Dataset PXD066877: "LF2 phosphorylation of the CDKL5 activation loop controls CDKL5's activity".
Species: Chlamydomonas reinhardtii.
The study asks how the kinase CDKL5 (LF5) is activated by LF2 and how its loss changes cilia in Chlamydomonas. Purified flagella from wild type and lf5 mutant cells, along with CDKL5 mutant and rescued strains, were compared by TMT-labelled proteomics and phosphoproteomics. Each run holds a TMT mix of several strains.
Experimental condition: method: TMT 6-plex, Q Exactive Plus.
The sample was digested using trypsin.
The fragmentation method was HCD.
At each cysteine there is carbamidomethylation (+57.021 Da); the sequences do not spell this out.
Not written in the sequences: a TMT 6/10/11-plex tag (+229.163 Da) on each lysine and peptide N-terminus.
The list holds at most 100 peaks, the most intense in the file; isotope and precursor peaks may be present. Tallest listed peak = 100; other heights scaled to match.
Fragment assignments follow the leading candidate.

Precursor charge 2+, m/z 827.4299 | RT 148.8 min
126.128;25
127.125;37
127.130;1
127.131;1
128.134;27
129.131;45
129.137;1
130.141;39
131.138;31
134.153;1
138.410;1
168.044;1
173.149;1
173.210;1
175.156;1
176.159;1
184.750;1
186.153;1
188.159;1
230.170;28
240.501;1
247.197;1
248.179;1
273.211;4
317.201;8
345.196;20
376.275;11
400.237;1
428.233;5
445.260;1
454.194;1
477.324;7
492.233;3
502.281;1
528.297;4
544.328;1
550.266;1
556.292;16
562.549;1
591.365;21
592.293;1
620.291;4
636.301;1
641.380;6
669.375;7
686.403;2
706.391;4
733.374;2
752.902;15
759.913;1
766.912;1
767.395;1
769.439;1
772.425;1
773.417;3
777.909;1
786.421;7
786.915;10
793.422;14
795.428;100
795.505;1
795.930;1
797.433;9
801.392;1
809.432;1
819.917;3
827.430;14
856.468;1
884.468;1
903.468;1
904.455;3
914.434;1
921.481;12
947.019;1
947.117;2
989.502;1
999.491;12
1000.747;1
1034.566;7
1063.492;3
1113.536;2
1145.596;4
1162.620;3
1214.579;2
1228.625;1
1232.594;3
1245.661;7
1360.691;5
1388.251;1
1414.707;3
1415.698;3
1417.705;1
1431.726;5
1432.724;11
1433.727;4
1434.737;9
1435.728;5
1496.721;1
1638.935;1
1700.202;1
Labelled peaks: reporter = 126.128; reporter = 127.125; reporter = 127.130; reporter = 127.131; reporter = 128.134; reporter = 129.131; reporter = 129.137; reporter = 130.141; reporter = 131.138; tag ion = 230.170; a1 = 317.201; b1 = 345.196; y1 = 376.275; b2-CH4SO = 428.233; y2 = 477.324; b2 = 492.233; b3-CH4SO = 556.292; y3 = 591.365; a3 = 592.293; b3 = 620.291; b4-CH4SO = 669.375; y4 = 706.391; b4 = 733.374; y5 = 793.422; parent-CH4SO²⁺ = 795.428; parent-CH4SO²⁺ 13C = 795.930; b5-CH4SO = 797.433; parent²⁺ = 827.430; b6-CH4SO = 884.468; y6-H2O = 903.468; y6-NH3 = 904.455; y6 = 921.481; b7-CH4SO = 999.491; y7 = 1034.566; b7 = 1063.492; b8-CH4SO = 1113.536; y8-NH3 = 1145.596; y8 = 1162.620; b9-CH4SO = 1214.579; y9-CH4SO = 1245.661
Best candidate: DM[Oxidation]QIQSDNTK
Confidence in the match: 99%
Mass error: +0.4 ppm
Share of listed intensity explained: 79%
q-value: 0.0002
Source protein: Uncharacterized protein (CHLRE_12g484900v5, A0A2K3D1R4)
Protein positions: 151-160
Taxon: Chlamydomonas reinhardtii